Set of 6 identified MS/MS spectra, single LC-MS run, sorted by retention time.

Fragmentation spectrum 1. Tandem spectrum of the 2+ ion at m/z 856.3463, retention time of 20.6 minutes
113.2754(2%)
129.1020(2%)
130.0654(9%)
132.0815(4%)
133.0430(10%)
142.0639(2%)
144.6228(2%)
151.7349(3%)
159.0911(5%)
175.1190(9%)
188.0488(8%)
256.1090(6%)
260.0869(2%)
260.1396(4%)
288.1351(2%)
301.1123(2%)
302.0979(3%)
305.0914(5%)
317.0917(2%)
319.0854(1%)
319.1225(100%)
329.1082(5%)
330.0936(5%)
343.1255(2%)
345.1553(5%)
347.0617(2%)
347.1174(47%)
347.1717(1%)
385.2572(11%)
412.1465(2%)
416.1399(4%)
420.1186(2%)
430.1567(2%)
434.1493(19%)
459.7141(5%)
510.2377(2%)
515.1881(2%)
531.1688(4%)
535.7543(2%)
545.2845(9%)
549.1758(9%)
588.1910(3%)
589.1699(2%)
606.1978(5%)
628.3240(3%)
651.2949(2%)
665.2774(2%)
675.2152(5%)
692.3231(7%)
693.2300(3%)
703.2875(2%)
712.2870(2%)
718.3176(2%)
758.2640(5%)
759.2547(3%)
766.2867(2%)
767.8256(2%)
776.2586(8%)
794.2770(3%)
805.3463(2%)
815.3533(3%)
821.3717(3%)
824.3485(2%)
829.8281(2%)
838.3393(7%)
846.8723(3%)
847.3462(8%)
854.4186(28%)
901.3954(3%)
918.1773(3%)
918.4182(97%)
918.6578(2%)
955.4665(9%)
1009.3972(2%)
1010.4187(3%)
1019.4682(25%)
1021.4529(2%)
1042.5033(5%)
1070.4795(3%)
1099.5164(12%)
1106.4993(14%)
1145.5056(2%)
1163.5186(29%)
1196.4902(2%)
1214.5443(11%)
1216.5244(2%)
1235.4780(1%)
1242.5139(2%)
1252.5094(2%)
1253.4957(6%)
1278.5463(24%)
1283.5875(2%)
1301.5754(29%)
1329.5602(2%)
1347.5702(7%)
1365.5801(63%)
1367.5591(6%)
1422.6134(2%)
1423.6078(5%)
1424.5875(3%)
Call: C(+57.02)WSDGSTPEM(+15.99)C(+57.02)PIR (confidence 99%)
Explained peaks:
319.1225,a2
918.4182,y7
1365.5801,y12
347.1174,b2
1163.5186,y10
1301.5754,y12-CH4SO
854.4186,y7-CH4SO
1019.4682,y8
1278.5463,y11
434.1493,b3
1106.4993,y9
1099.5164,y10-CH4SO
385.2572,y3
1214.5443,y11-CH4SO
133.0430,a1
549.1758,b4
955.4665,y8-CH4SO
175.1190,y1
545.2845,y4
847.3462,parent-H2O 2+
1347.5702,y12-H2O
692.3231,y5
675.2152,b6-H2O
159.0911,Imm-W
1042.5033,y9-CH4SO
606.1978,b5
329.1082,b2-H2O
459.7141,y7 2+
531.1688,b4-H2O
416.1399,b3-H2O
628.3240,y5-CH4SO
821.3717,y6
693.2300,b6
794.2770,b7
901.3954,y7-NH3
588.1910,b5-H2O
260.0869,internal-SDG
510.2377,y8 2+
766.2867,a7
824.3485,parent-CH4SO 2+
1145.5056,y10-H2O
767.8256,y13-NH3 2+

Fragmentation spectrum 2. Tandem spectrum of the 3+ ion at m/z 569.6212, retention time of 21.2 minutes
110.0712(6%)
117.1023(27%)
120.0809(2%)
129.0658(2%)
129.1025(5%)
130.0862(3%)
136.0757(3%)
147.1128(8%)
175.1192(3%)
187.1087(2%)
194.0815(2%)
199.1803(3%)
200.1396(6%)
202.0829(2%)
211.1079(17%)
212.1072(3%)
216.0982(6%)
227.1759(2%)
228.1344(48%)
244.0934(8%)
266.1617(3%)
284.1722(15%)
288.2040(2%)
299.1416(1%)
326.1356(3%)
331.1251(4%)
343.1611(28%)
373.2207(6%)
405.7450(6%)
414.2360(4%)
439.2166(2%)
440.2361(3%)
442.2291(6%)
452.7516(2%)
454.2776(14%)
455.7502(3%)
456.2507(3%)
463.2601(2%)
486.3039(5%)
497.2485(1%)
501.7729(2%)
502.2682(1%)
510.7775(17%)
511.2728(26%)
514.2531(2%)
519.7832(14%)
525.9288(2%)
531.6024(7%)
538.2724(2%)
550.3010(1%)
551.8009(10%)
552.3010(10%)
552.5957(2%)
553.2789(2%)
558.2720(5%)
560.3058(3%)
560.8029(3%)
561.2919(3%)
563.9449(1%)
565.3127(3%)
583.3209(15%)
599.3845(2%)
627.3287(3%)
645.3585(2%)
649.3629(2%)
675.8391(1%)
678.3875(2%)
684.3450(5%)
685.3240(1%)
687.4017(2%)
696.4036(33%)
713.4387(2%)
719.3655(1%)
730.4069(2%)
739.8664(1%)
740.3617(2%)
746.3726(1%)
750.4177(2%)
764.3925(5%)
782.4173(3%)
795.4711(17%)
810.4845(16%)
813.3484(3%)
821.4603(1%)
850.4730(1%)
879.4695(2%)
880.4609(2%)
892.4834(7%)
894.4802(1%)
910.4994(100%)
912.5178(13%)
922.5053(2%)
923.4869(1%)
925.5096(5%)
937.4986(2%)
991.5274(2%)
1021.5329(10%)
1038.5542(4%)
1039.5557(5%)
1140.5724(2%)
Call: NPQNLSSSPHLDELR (confidence 90%)
Explained peaks:
110.0712,Imm-H
684.3450,y12 2+
627.3287,y11 2+
175.1192,y1
782.4173,y6
440.2361,y7 2+
288.2040,y2
645.3585,y5
879.4695,y7
740.3617,y13-NH3 2+ M+1
1140.5724,y10
739.8664,y13-NH3 2+
563.9449,parent-NH3 3+
675.8391,y12-NH3 2+
Probably mixed in: VQDVLEGLHK [z=2] - y1 147.1128, b2 228.1344, y2 284.1722, b3 343.1611, b4 442.2291, y4 454.2776, y5 583.3209, y6 696.4036, y7 795.4711, y8 910.4994, b9 991.5274, y9 1038.5542

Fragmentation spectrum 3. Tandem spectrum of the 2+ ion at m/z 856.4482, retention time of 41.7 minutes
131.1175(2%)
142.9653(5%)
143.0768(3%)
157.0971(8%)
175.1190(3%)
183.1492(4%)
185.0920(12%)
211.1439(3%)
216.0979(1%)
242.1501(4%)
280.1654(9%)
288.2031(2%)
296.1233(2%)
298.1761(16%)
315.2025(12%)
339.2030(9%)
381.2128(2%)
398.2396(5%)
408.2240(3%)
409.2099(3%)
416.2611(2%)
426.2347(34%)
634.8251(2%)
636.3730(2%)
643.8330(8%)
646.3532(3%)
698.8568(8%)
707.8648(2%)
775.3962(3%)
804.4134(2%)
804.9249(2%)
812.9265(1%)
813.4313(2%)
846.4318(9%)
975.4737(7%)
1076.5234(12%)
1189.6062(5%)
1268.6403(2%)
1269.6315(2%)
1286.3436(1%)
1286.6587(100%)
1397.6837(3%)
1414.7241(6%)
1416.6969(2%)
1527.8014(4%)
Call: SPLQPLTEAETEQLR (confidence 99%)
Explained peaks:
1286.6587,y11
426.2347,b4
298.1761,b3
1076.5234,y9
185.0920,b2
280.1654,b3-H2O
339.2030,internal-PLQ
846.4318,y7
157.0971,a2
643.8330,y11 2+
698.8568,y12-H2O 2+
975.4737,y8
1414.7241,y12
1189.6062,y10
398.2396,a4
242.1501,internal-LQ
1527.8014,y13
183.1492,internal-PL-CO
775.3962,y6
1397.6837,y12-NH3
408.2240,b4-H2O
175.1190,y1
409.2099,b4-NH3
646.3532,y5
211.1439,internal-PL
813.4313,y14 2+ M+1
288.2031,y2
1269.6315,y11-NH3
636.3730,b6
707.8648,y12 2+
416.2611,y3
1268.6403,y11-H2O
804.4134,y14-NH3 2+
634.8251,y11-H2O 2+
812.9265,y14 2+

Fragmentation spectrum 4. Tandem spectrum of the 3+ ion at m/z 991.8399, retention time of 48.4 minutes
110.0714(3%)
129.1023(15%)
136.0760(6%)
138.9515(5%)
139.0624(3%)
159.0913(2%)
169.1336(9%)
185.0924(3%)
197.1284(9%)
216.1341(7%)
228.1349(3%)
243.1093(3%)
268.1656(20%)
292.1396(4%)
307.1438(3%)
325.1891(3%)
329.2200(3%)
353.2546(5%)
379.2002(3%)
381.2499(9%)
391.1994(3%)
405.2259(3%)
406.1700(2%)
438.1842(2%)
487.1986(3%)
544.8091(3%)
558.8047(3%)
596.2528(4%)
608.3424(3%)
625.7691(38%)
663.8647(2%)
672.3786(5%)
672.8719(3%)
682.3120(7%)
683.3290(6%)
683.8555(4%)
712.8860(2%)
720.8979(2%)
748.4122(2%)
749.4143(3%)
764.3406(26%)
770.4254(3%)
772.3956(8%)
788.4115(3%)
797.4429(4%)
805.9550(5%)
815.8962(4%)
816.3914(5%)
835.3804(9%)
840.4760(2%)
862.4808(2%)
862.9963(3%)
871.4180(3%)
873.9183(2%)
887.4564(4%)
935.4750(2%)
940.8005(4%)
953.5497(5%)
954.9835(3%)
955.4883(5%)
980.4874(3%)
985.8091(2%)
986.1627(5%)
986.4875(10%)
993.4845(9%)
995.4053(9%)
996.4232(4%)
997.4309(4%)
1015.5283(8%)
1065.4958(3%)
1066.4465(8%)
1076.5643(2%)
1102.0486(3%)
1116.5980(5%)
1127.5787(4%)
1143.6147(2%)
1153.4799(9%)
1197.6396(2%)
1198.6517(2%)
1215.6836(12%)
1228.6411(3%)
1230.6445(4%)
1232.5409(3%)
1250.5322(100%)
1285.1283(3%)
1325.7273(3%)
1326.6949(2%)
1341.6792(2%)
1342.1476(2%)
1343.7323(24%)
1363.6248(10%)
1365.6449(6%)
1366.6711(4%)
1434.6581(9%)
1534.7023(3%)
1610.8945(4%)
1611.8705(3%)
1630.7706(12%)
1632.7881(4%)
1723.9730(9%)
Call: LSKPATLNQYVQPVALPSAC(+57.02)APAGTMC(+57.02)K (confidence 99%)
Explained peaks:
1250.5322,y12
625.7691,y12 2+
764.3406,y7
1343.7323,b12
268.1656,internal-PVA
129.1023,y1-H2O
1630.7706,y16
1215.6836,b11
1363.6248,y13
1723.9730,b16
835.3804,y8
1153.4799,y11
169.1336,internal-PV-CO
1434.6581,y14
995.4053,y9
197.1284,internal-PV
381.2499,internal-PVAL
1066.4465,y10
216.1341,internal-SK
682.3120,y13 2+
136.0760,Imm-Y
672.3786,b12 2+
805.9550,b15 2+
816.3914,y16 2+ M+1
986.1627,parent-NH3 3+
1116.5980,b10
953.5497,b9
815.8962,y16 2+
596.2528,y5
1610.8945,b15
797.4429,b15-NH3 2+
1232.5409,y12-H2O
770.4254,b14 2+
243.1093,internal-NQ
871.4180,y17-NH3 2+
329.2200,b3
391.1994,internal-QYV
228.1349,internal-LN
325.1891,internal-VQP
1325.7273,b12-H2O
608.3424,b11 2+
558.8047,b10 2+
487.1986,internal-PSAC(+57.02)A
185.0924,internal-PS
307.1438,y2
663.8647,b12-NH3 2+
406.1700,internal-NQY
1198.6517,b11-NH3
438.1842,y3
862.4808,b16 2+
1326.6949,b12-NH3
720.8979,b13 2+

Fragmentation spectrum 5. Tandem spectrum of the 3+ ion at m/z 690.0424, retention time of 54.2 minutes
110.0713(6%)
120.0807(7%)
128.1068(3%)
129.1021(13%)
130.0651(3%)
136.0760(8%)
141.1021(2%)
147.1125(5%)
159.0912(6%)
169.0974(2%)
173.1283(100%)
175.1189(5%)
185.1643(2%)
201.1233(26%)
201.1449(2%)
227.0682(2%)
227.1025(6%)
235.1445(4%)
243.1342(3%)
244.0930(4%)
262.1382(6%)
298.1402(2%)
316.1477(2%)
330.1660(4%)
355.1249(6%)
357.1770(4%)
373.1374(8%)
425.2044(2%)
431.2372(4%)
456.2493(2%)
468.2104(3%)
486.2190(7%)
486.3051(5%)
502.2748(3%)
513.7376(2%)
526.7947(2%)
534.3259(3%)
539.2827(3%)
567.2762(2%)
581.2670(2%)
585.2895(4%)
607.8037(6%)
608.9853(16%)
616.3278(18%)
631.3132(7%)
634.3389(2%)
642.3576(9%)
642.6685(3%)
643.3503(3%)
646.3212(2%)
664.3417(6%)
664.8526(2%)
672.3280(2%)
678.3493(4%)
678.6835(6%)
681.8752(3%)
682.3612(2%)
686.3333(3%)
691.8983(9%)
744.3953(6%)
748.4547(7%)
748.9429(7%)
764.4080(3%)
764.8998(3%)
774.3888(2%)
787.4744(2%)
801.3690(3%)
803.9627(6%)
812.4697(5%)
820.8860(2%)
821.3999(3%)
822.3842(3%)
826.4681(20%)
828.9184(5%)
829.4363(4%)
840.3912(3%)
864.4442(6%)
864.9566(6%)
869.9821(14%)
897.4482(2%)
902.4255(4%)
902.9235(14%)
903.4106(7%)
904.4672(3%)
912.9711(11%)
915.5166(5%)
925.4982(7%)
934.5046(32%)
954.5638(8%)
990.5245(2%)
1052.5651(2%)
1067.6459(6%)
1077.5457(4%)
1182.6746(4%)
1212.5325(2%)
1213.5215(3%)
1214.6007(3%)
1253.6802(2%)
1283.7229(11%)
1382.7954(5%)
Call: SIEDQLVTDIKPIPGSIDK (confidence 99%)
Explained peaks:
173.1283,a2
934.5046,y17 2+
201.1233,b2
826.4681,y8
616.3278,y6
869.9821,y16 2+
129.1021,y1-H2O
1283.7229,y12
642.3576,y12 2+
691.8983,y13 2+
373.1374,internal-EDQ
954.5638,y9
925.4982,y17-H2O 2+
486.2190,internal-IEDQ
355.1249,internal-EDQ-H2O
1067.6459,y10
262.1382,y2
803.9627,y15-NH3 2+
147.1125,y1
812.4697,y15 2+
1382.7954,y13
357.1770,internal-DQL
1182.6746,y11
244.0930,internal-DQ
330.1660,b3
243.1342,internal-IE
534.3259,y10 2+
686.3333,b6
298.1402,internal-VTD-H2O
316.1477,internal-VTD

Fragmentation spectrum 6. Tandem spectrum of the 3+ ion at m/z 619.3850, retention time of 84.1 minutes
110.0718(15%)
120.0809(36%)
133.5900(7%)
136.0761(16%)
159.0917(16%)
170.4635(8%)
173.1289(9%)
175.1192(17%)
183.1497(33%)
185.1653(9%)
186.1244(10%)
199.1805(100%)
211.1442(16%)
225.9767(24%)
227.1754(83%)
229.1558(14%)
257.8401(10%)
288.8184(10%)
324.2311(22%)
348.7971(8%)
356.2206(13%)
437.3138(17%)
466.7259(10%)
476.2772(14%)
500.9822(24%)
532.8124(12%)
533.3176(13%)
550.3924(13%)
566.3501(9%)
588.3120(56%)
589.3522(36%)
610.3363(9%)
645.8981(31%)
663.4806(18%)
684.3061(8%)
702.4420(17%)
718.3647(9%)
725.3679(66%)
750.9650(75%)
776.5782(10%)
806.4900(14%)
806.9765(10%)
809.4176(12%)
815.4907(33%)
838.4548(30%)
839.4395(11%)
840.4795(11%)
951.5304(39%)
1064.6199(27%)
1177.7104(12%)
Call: ILEPILLLLLHPSTQR (confidence 99%)
Explained peaks:
199.1805,a2
227.1754,b2
750.9650,y13 2+
725.3679,y6
588.3120,y5
951.5304,y8
589.3522,y10 2+
183.1497,internal-PI-CO
815.4907,y14 2+
645.8981,y11 2+
838.4548,y7
1064.6199,y9
500.9822,y13 3+
663.4806,internal-PILLLL
175.1192,y1
437.3138,internal-PILL
702.4420,y12 2+
211.1442,internal-PI
110.0718,Imm-H
806.4900,y14-H2O 2+
476.2772,y8 2+
533.3176,y9 2+ M+1
356.2206,b3
550.3924,internal-PILLL
532.8124,y9 2+
1177.7104,y10
806.9765,y14-NH3 2+
566.3501,b5

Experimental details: Species of origin: Scophthalmus maximus. Conditions of this sample: material: liver lipid droplets; time: 48 hours post-injection; treatment: PBS injection (control). Protease for the digest: trypsin. Peptides were fragmented with HCD and the spectra were recorded on Q Exactive HF.